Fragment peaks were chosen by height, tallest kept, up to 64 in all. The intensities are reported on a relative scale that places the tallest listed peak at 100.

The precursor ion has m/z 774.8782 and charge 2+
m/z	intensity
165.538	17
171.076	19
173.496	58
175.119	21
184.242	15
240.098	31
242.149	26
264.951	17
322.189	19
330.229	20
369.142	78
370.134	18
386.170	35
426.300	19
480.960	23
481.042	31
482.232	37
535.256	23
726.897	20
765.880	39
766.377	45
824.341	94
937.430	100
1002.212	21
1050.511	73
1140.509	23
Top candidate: QEQLLLSSDSASDR (probable, 90%)
Modifications: none
Chemical formula: C62H105N19O27
Monoisotopic mass: 1547.7427 Da
Precursor mass error: -0.6 ppm
Explained intensity: 65%
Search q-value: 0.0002
Order not fixed by the main ion series: Q1-Q3, S7-D9, S10-D13
Peak identities: y1 at 175.119; b2-H2O at 240.098; internal QL at 242.149; b3-NH3 at 369.142; b3 at 386.170; b4-NH3 at 482.232; y5 at 535.256; parent-H2O 2+ at 765.880; parent-NH3 2+ at 766.377; y8 at 824.341; y9 at 937.430; y10 at 1050.511

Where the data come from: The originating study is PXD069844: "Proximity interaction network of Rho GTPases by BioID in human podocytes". The biological material was derived from Homo sapiens. Conditions of this sample: material: immortalized podocytes, streptavidin pulldown; treatment: BioID bait Rac1; genotype: nucleotide-free mutant. Enzymatic digestion was performed using trypsin. Spectra were acquired on Orbitrap Fusion.